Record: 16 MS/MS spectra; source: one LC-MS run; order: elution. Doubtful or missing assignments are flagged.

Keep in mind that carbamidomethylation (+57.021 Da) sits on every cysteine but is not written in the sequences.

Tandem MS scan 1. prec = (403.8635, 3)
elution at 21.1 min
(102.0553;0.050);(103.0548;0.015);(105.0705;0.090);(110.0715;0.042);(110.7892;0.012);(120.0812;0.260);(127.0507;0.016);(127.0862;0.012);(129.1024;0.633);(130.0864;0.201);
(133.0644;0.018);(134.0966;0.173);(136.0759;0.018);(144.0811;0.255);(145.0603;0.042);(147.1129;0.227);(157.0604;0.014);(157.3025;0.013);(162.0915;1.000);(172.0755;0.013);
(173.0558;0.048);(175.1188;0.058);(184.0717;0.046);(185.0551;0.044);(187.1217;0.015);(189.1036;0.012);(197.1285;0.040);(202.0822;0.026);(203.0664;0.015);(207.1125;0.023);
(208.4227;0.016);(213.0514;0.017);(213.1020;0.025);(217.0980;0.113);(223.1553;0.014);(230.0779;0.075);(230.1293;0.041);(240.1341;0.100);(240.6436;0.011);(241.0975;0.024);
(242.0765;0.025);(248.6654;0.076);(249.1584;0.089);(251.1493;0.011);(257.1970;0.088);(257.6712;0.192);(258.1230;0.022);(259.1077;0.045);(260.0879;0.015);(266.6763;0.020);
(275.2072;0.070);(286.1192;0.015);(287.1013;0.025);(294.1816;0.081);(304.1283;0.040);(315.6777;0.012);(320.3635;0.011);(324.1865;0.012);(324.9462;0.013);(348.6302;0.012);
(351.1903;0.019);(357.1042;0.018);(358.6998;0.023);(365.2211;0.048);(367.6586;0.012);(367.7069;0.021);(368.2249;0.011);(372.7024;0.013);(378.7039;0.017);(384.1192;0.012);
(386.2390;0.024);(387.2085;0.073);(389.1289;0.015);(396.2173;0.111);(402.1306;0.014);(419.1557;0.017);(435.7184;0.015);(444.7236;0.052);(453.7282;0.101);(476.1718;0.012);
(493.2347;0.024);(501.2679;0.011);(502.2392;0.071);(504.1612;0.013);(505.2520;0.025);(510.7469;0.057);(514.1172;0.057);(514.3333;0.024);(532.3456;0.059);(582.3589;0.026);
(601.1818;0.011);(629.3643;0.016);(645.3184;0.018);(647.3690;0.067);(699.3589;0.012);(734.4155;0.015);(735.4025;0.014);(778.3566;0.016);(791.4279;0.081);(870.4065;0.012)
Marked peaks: 102.0553: imm E, 120.0812: imm F, 127.0507: internal GS-H2O, 129.1024: y1-H2O, 130.0864: y1-NH3, 145.0603: internal GS, 147.1129: y1, 162.0915: a1, 173.0558: internal DG, 185.0551: internal SD-H2O, 202.0822: internal ND-CO, 203.0664: internal SD, 230.0779: internal ND, 242.0765: internal DGS-H2O, 257.1970: y2-H2O, 257.6712: y4-H2O(2+), 260.0879: internal DGS, 266.6763: y4(2+), 275.2072: y2, 286.1192: b2-H2O, 287.1013: b2-NH3, 304.1283: b2, 315.6777: y5-NH3(2+), 324.1865: y5(2+), 358.6998: y6-H2O(2+), 367.7069: y6(2+), 386.2390: internal EKK, 387.2085: y7-H2O(2+), 389.1289: internal GSDE, 396.2173: y7(2+), 402.1306: b3-NH3, 419.1557: b3, 444.7236: y8-H2O(2+), 453.7282: y8(2+), 476.1718: b4, 501.2679: internal DEKK, 502.2392: y9-NH3(2+), 510.7469: y9(2+), 514.3333: y4-H2O, 532.3456: y4, 629.3643: y5-H2O, 647.3690: y5, 734.4155: y6, 791.4279: y7
Plausible peptides:
- (ac)-FNDGSDEKKK: 0.85

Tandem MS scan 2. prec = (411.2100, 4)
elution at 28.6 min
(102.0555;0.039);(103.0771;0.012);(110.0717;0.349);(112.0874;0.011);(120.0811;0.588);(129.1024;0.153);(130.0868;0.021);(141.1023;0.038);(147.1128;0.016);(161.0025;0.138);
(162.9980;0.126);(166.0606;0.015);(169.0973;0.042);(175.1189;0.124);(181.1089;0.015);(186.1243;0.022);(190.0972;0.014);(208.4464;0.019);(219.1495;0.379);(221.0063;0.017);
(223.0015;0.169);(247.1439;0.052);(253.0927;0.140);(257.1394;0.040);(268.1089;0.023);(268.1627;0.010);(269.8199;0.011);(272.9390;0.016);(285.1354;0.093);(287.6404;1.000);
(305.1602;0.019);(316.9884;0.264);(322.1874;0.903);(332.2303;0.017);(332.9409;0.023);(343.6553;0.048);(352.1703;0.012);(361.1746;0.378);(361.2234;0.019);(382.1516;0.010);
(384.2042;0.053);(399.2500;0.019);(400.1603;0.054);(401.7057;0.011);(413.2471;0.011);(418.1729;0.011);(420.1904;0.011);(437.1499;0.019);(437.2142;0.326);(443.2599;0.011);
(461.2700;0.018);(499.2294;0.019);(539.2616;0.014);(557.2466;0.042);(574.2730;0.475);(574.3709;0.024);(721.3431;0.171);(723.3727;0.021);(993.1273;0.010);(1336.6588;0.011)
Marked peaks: 102.0555: imm E, 110.0717: imm H, 112.0874: imm R-NH3, 120.0811: imm F, 175.1189: y1, 219.1495: internal VF-CO, 247.1439: internal VF, 253.0927: internal HD, 257.1394: internal FH-CO, 285.1354: internal FH, 287.6404: y4(2+), 305.1602: y2-NH3, 322.1874: y2, 352.1703: y5-H2O(2+), 361.1746: y5(2+), 384.2042: internal VFH, 400.1603: internal FHD, 401.7057: y6-H2O(2+), 420.1904: y3-NH3, 437.2142: y3, 499.2294: internal VFHD, 557.2466: y4-NH3, 574.2730: y4, 721.3431: y5
Plausible peptides:
- QEHRNRVFHDFR with an M+1 precursor: 0.85

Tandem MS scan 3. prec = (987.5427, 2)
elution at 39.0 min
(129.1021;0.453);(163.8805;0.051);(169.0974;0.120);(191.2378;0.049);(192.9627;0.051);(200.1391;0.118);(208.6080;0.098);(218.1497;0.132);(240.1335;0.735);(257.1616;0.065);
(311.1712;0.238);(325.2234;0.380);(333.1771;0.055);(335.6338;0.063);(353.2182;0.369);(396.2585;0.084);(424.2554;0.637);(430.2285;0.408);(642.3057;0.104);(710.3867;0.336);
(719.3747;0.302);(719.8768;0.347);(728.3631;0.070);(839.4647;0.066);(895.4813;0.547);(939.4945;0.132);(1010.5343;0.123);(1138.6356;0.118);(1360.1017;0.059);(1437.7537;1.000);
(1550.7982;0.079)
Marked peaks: 169.0974: internal PA, 200.1391: internal KA, 240.1335: internal PAA, 257.1616: y2-NH3, 311.1712: internal GPGV, 325.2234: a4, 353.2182: b4, 396.2585: a5, 424.2554: b5, 710.3867: y8, 719.3747: y16(2+), 719.8768: y16(2+)+i, 895.4813: y20(2+), 939.4945: y11, 1010.5343: y12, 1138.6356: y13, 1437.7537: y16, 1550.7982: y17
Plausible peptides:
- AIPAALPSDKATGAPGAGPGVR: 0.90

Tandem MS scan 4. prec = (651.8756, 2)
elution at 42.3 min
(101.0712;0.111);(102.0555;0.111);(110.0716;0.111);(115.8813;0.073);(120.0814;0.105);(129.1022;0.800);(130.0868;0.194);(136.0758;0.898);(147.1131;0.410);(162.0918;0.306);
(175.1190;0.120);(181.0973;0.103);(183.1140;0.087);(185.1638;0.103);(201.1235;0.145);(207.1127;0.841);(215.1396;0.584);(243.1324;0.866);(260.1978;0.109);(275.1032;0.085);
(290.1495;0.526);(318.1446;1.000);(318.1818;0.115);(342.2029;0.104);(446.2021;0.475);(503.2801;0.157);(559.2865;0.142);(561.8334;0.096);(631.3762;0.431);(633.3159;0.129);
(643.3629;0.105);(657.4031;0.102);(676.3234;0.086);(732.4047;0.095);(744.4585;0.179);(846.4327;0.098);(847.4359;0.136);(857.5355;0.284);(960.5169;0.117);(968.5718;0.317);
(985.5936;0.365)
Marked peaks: 101.0712: imm Q, 102.0555: imm E, 129.1022: y1-H2O, 130.0868: y1-NH3, 136.0758: imm Y, 147.1131: y1, 162.0918: a1, 260.1978: y2, 290.1495: a2, 318.1446: b2, 446.2021: b3, 503.2801: y4, 559.2865: b4, 631.3762: y5, 643.3629: precursor-NH3(2+), 744.4585: y6, 857.5355: y7, 968.5718: y8-NH3, 985.5936: y8
Plausible peptides:
- (+26)-YQQLIKENLK: 0.85

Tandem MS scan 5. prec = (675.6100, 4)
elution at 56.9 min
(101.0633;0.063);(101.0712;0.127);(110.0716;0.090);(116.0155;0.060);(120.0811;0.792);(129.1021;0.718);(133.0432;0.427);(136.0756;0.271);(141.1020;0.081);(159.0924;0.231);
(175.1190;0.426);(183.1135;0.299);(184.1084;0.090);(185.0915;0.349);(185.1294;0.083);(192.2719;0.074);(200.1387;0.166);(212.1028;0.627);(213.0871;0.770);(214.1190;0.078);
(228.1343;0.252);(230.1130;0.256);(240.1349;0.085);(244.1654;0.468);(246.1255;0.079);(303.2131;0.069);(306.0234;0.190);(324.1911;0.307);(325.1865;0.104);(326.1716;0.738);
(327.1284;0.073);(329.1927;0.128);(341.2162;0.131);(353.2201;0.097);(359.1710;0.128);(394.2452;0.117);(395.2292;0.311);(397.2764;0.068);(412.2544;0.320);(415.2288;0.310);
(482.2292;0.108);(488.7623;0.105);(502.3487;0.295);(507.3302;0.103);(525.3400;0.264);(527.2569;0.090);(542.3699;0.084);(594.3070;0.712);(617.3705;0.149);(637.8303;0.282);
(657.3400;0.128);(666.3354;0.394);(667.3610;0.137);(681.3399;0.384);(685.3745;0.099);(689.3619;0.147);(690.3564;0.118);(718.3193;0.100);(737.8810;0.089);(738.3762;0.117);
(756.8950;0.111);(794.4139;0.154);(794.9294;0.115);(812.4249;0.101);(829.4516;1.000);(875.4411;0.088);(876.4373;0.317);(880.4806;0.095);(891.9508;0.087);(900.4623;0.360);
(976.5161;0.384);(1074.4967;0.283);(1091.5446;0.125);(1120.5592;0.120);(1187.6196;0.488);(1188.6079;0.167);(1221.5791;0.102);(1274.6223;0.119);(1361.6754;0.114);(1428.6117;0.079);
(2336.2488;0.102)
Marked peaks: 101.0712: a1, 120.0811: imm F, 133.0432: imm C(cam), 175.1190: y1, 184.1084: internal NP-CO, 185.0915: internal SP, 185.1294: internal LA, 200.1387: a2, 212.1028: internal NP, 213.0871: internal PD, 214.1190: internal VN, 228.1343: b2, 303.2131: y2, 324.1911: b3-NH3, 326.1716: internal PDL, 327.1284: internal NPD, 341.2162: b3, 359.1710: internal PNF, 394.2452: b4-H2O, 395.2292: b4-NH3, 412.2544: b4, 415.2288: y7(2+), 488.7623: y8(2+), 502.3487: y4, 507.3302: b5-H2O, 525.3400: b5, 594.3070: y10(2+), 617.3705: y5, 637.8303: y11(2+), 667.3610: b6-H2O, 681.3399: y12(2+), 685.3745: b6, 737.8810: y13(2+), 738.3762: y13(2+)+i, 794.4139: y14(2+), 812.4249: y7-NH3, 829.4516: y7, 880.4806: b8-H2O, 891.9508: y16-NH3(2+), 900.4623: y16(2+), 976.5161: y8, 1187.6196: y10, 1361.6754: y12
Plausible peptides:
- QVLALCVNPDLLSSPNFPDDAKKR with an M+2 precursor: 0.95

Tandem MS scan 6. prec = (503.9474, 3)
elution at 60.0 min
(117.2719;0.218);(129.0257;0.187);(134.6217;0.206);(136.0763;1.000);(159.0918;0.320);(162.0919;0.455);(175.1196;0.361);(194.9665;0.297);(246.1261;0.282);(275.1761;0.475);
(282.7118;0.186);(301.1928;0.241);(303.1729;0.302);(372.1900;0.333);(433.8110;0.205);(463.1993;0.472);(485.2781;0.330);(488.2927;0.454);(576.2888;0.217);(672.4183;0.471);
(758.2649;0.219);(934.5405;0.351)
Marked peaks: 136.0763: imm Y, 175.1196: y1, 275.1761: a2, 301.1928: y5(2+), 303.1729: b2, 463.1993: b3, 488.2927: y4, 576.2888: b4, 672.4183: y6, 934.5405: y8
Plausible peptides:
- (+26)-LYCIYVAIGQKR: 0.90

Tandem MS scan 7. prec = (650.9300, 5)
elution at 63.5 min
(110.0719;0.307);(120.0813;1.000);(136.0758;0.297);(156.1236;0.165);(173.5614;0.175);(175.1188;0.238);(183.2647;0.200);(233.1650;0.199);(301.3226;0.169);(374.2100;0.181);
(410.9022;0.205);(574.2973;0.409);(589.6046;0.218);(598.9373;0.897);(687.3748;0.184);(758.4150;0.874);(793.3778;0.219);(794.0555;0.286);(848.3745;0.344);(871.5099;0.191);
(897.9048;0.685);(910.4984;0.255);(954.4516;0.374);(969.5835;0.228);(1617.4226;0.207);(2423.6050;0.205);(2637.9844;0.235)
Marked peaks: 110.0719: imm H, 175.1188: y1, 374.2100: y3, 574.2973: y5, 598.9373: b17(3+), 687.3748: y6, 758.4150: y7, 793.3778: b23(3+), 848.3745: b16(2+), 871.5099: y8, 897.9048: b17(2+), 954.4516: b18(2+)
Plausible peptides:
- ADSDPHGPHTCGHVLNVIIGSNVLALAEAQR with an M+2 precursor: 0.55
- ADSDPHGPHTCGHVLNVIIGSN(deam)VLALAEAQR with an M+1 precursor: 0.30
The 1 Da shift has two readings: isotope or deamidation.

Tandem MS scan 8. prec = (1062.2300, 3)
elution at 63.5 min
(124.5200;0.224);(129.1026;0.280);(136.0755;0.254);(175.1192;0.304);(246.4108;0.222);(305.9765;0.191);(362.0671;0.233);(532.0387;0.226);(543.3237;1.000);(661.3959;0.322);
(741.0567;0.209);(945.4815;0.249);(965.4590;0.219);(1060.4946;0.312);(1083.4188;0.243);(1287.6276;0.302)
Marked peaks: 175.1192: y1, 543.3237: y5, 661.3959: b13(2+), 945.4815: y8, 1060.4946: y9, 1287.6276: y11
Plausible peptides:
- KLSLELGGKNPAIIFEDANLDECIPATVR with an M+1 precursor: 0.55

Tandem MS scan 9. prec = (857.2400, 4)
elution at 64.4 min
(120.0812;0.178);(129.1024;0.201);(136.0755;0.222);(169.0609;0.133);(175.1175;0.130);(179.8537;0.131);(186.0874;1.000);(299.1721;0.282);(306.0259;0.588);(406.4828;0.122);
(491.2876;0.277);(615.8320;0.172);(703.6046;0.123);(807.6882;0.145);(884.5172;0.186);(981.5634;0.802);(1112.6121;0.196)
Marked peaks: 169.0609: b2-NH3, 175.1175: y1, 186.0874: b2, 299.1721: b3, 491.2876: y9(2+), 884.5172: y8, 981.5634: y9, 1112.6121: y10
Plausible peptides:
- GQILNLTQALKDNKSPLHLVQMPPVIVETAR with an M+2 precursor: 0.50

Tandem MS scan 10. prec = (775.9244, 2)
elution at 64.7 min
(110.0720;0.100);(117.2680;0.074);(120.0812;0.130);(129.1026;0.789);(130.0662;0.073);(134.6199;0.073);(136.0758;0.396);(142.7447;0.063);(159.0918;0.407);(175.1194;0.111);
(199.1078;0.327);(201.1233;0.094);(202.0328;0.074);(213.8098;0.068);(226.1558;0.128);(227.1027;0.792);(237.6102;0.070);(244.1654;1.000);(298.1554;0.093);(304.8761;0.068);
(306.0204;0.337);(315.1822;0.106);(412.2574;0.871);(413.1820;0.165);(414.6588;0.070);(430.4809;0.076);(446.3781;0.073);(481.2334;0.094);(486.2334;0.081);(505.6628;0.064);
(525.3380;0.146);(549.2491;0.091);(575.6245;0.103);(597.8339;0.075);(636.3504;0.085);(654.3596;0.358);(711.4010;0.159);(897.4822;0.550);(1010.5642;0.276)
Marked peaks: 129.1026: y1-H2O, 159.0918: imm W, 199.1078: a2, 226.1558: y2-H2O, 227.1027: b2, 244.1654: y2, 315.1822: internal WK, 412.2574: y4, 413.1820: b3, 486.2334: internal IWAD, 525.3380: y5, 636.3504: b5-H2O, 654.3596: b5, 711.4010: y7, 897.4822: y8, 1010.5642: y9
Plausible peptides:
- (+26)-EAWKIWADIPAPK: 0.90

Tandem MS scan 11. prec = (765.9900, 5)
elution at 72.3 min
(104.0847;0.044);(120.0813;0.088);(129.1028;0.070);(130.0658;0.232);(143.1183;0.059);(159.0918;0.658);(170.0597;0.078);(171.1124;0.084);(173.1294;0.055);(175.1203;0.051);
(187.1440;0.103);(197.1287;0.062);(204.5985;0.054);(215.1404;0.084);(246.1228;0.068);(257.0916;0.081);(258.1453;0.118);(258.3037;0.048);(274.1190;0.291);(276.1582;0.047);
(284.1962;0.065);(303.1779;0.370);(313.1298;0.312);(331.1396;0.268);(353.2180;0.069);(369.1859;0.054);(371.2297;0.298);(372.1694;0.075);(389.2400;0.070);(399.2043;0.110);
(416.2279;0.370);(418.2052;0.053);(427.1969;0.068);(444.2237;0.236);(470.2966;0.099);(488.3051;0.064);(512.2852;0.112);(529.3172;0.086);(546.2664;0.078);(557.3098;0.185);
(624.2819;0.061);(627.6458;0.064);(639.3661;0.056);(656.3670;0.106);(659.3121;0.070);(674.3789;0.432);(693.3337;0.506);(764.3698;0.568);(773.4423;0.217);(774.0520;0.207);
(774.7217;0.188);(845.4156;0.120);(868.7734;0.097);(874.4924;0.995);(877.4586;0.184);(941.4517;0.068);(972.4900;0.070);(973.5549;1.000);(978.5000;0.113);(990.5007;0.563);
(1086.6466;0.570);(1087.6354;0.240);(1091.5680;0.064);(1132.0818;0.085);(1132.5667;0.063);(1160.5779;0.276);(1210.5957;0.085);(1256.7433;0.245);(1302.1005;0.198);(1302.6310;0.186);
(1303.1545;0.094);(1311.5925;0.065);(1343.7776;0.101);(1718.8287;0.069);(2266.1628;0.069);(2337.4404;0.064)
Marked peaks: 120.0813: imm F, 159.0918: imm W, 175.1203: y1, 284.1962: internal IAV, 303.1779: y2, 372.1694: b3, 418.2052: y3, 546.2664: y4, 627.6458: b17(3+), 693.3337: y5, 764.3698: y6, 774.0520: b21(3+), 845.4156: b23(3+), 877.4586: y7, 978.5000: y8, 990.5007: b18(2+), 1091.5680: y9, 1132.0818: b20(2+), 1160.5779: b21(2+), 1302.6310: b24-NH3(2+)
Plausible peptides:
- YAHLSARPADEIAVDRDVPWGVDSLITLAFQDQR with an M+1 precursor: 0.40

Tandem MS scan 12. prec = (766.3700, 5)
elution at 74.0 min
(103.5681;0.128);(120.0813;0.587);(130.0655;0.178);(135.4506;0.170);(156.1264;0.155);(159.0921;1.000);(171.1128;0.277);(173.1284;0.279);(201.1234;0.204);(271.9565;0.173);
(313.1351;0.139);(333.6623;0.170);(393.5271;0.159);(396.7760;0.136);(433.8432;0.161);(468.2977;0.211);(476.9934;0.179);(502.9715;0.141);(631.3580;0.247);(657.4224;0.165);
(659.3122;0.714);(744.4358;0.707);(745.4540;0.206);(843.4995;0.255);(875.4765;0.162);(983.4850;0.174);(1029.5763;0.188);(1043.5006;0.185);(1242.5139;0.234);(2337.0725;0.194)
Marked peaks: 120.0813: imm F, 159.0921: imm W, 171.1128: internal GL, 173.1284: a2, 201.1234: b2, 468.2977: y4, 631.3580: y5, 744.4358: y6, 843.4995: y7, 1029.5763: y8
Plausible peptides:
- LSDEDIRAEADTFMFEGHDTTASGLSWVLYHLAK with an M+2 precursor: 0.60

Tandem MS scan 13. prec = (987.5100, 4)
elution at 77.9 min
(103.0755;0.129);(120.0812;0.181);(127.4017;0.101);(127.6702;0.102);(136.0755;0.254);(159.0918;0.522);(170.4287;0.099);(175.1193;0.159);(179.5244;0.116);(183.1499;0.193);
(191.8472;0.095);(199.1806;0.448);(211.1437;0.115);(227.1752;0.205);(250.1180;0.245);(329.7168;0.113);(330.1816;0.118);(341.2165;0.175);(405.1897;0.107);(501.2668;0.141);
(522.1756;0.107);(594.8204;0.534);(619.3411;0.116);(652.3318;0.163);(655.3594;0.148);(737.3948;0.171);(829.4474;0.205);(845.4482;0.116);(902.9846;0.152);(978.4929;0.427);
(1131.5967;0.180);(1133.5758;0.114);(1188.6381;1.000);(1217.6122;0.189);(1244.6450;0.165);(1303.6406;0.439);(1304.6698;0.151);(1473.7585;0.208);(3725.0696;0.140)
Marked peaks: 120.0812: imm F, 136.0755: imm Y, 159.0918: imm W, 175.1193: y1, 183.1499: internal PI-CO, 199.1806: a2, 211.1437: internal PI, 227.1752: b2, 341.2165: b3, 405.1897: internal AWF, 594.8204: y10(2+), 652.3318: y11(2+), 737.3948: y13(2+), 829.4474: y15(2+), 902.9846: y16(2+), 978.4929: y8, 1188.6381: y10, 1303.6406: y11, 1473.7585: y13
Plausible peptides:
- LLNYAGEVPREEEDGLVAWFALGIDPIAAEEFKQR with an M+1 precursor: 0.90

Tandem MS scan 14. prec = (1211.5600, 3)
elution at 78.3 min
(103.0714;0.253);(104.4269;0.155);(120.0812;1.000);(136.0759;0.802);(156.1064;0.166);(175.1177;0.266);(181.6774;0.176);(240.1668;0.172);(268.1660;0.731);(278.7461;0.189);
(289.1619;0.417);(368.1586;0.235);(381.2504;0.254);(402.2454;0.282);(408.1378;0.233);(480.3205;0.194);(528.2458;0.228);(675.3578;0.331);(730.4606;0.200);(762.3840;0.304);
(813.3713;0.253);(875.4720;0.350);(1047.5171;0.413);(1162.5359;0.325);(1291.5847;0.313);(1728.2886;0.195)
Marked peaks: 120.0812: imm F, 136.0759: imm Y, 175.1177: y1, 268.1660: internal PAV, 289.1619: y2, 381.2504: internal PAVL, 402.2454: y3, 408.1378: internal YDE, 528.2458: b5, 675.3578: y5, 762.3840: y6, 875.4720: y7, 1047.5171: y9, 1162.5359: y10, 1291.5847: y11
Plausible peptides:
- EMPAVLVFKDETYFVYDEYEDGDLSSWINR with an M+2 precursor: 0.90

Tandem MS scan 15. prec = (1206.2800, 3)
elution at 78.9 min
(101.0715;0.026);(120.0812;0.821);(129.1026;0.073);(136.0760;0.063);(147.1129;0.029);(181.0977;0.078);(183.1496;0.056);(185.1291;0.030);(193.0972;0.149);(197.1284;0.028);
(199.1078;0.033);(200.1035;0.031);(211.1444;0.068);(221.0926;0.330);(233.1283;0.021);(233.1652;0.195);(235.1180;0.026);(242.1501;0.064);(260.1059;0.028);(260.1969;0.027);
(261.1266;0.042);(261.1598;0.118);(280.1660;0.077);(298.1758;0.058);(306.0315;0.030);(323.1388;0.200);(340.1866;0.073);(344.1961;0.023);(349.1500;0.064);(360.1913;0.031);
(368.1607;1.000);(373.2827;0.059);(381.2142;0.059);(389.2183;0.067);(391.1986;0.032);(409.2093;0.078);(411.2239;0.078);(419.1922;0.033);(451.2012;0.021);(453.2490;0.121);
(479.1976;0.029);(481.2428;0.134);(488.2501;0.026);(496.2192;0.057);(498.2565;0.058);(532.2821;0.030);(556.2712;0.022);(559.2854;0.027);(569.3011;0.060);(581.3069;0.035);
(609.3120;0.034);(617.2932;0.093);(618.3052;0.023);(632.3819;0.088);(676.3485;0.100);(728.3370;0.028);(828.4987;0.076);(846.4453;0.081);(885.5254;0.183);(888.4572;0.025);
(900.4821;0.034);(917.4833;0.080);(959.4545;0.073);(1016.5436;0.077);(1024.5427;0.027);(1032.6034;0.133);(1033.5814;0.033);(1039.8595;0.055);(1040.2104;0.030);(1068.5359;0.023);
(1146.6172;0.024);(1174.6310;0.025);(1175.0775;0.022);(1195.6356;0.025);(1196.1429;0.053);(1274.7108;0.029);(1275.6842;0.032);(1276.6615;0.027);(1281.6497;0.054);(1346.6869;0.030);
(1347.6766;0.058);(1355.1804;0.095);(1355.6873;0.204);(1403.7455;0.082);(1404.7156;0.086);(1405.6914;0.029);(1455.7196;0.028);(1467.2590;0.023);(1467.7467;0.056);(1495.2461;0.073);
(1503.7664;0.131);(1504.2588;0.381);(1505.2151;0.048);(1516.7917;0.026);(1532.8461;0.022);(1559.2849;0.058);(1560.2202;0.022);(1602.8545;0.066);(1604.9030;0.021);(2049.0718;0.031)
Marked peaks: 120.0812: imm F, 185.1291: b2, 344.1961: y3-NH3, 676.3485: y6, 846.4453: y8, 917.4833: y9, 1016.5436: y10, 1346.6869: y13, 1516.7917: y15
Plausible peptides:
- IASPLEAPVFVAAPHSTFFDGIACVVAGLPSMVSR with an M+3 precursor: 0.60

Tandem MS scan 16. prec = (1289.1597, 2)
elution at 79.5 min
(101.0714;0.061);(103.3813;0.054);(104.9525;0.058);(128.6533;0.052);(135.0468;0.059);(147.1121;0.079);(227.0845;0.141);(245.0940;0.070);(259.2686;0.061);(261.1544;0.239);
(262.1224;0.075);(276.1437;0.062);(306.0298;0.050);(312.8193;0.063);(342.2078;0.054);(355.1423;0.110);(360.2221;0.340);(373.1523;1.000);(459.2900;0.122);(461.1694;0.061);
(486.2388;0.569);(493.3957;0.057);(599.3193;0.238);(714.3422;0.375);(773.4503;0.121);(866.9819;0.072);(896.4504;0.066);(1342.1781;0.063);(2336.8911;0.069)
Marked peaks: 101.0714: imm Q, 147.1121: y1, 227.0845: b2-H2O, 245.0940: b2, 261.1544: y2, 355.1423: b3-H2O, 360.2221: y3, 373.1523: b3, 459.2900: y4, 486.2388: b4, 599.3193: b5, 714.3422: b6, 773.4503: y7, 896.4504: b8-H2O
Plausible peptides:
- (ac)-MAQLLDLSVDESEAFLSNLVVNK: 0.40

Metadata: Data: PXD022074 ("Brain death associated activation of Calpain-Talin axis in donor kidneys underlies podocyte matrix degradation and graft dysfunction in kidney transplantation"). The sample under study is from Homo sapiens. The study asks whether proteolytic degradation of podocyte cytoskeletal proteins in kidneys donated after brain death relates to post-transplant graft dysfunction. Pooled donor kidney biopsies from suboptimal and good outcome groups were separated by SDS-PAGE, and gel lanes were cut into slices for protein topography and migration analysis (PROTOMAP). Each pool was run in two aliquot lanes. Conditions of this sample: run type: fraction series; material: kidney cortex biopsy, pooled; fraction: gel slice 13. Protein digestion was performed with trypsin. Spectrometer: Q Exactive HF.